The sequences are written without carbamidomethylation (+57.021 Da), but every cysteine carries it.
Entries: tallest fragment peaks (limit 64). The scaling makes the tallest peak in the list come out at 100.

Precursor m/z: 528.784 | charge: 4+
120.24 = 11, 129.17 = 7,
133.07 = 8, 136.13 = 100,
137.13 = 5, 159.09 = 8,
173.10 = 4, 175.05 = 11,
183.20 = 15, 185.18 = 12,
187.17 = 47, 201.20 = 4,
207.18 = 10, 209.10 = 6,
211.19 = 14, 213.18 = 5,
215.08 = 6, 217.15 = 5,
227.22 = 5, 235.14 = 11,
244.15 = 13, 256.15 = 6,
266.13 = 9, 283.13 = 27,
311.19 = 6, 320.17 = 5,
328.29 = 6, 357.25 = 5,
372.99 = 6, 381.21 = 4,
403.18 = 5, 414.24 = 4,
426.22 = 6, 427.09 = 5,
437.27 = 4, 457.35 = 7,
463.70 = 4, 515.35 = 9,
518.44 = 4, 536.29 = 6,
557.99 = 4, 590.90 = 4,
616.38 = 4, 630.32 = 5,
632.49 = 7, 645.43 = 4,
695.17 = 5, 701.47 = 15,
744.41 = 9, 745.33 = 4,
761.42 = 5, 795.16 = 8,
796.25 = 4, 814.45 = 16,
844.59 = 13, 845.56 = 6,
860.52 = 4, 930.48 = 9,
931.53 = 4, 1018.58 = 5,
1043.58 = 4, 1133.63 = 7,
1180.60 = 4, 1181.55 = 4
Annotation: 175.05 (y1 +R) | 536.29 (y4 +FVD) | 744.41 (y6 +HA) | 930.48 (y7 +W) | 1043.58 (y8 +I) | 1180.60 (y9 +H) | 590.90 (y9++) | 695.17 (y11++ +HA) | 795.16 (y13++ +AE) | 844.59 (y14++ +V) | 215.08 (b2 +TL) | 187.17 (a2) | 120.24 (imm F) | 159.09 (imm W) | 745.33 (y6 M+1) | 931.53 (y7 M+1) | 1181.55 (y9 M+1)
Ranked matches:
- TLPLVAEHAHIWHAFVDR - 99%
Chemical formula: C99H146N28O24 | Explained intensity: 27% | Backbone bonds with an ion: 10 of 17 | Neutral mass: 2111.107 Da

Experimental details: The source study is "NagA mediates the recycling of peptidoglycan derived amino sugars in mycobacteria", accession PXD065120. The analysed material came from Mycolicibacterium smegmatis. Conditions of this sample: material: whole cells; medium: Middlebrook 7H9; time: mid-exponential phase (OD600 0.8); genotype: wild type. The digesting enzyme was trypsin. The peptides were measured on Orbitrap Fusion. Fragment m/z values are accurate only to about 0.5.